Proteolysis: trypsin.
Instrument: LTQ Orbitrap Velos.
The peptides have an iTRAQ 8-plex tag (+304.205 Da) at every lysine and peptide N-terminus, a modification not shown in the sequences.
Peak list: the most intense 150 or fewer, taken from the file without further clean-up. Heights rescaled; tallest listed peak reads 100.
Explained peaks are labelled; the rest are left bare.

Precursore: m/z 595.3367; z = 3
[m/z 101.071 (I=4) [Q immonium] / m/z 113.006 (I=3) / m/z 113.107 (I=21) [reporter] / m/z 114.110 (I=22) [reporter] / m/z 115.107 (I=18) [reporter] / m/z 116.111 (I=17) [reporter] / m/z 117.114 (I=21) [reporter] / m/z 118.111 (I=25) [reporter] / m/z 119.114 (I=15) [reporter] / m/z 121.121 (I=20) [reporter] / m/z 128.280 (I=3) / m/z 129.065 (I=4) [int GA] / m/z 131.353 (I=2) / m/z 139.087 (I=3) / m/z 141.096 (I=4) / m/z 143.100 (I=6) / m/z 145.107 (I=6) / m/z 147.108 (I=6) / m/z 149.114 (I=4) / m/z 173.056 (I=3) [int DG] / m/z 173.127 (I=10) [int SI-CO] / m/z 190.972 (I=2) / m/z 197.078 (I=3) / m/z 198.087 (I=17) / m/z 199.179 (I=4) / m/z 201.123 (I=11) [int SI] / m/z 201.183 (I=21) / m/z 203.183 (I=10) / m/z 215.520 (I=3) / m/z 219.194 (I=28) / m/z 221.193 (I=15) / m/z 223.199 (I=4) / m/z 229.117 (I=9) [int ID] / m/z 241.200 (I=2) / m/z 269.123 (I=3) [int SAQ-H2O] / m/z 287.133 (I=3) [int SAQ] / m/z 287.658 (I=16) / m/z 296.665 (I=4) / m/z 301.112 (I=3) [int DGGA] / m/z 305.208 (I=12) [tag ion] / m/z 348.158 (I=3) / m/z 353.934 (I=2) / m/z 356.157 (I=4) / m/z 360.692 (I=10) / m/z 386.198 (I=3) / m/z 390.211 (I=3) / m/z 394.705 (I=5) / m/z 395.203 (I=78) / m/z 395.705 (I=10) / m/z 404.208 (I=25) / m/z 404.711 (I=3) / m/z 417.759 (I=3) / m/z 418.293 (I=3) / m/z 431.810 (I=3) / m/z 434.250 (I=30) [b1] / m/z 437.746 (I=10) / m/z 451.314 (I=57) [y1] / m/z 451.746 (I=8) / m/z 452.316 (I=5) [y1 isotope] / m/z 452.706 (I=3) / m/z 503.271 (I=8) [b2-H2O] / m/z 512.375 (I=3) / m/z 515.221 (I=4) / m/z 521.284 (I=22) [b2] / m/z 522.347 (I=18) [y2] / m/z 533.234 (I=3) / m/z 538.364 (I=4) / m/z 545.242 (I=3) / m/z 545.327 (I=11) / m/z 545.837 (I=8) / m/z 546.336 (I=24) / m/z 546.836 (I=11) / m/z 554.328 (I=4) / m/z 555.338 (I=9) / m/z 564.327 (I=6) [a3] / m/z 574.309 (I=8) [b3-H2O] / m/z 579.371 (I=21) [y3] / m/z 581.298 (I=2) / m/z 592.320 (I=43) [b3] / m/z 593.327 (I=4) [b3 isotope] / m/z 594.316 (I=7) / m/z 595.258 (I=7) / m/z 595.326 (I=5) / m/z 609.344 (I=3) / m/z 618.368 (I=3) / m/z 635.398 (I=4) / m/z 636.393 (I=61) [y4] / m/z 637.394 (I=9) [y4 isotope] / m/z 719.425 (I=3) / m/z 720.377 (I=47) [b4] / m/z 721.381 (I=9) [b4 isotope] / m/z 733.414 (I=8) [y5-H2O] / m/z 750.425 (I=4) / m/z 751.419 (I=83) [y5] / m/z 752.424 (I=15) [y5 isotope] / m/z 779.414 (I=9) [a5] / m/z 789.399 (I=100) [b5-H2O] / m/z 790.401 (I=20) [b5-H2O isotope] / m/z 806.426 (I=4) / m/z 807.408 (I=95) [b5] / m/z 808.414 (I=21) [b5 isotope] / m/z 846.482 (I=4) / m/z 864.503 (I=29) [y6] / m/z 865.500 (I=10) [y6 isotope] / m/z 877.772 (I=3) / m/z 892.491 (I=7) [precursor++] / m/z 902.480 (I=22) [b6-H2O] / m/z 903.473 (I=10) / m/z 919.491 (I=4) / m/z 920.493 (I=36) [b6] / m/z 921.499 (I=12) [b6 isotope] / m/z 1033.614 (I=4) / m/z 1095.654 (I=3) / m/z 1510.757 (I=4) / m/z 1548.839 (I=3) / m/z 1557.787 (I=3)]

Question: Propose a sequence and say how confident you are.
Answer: ESAQSIIDGGAK
Conf.: 99%
Other contenders: nothing close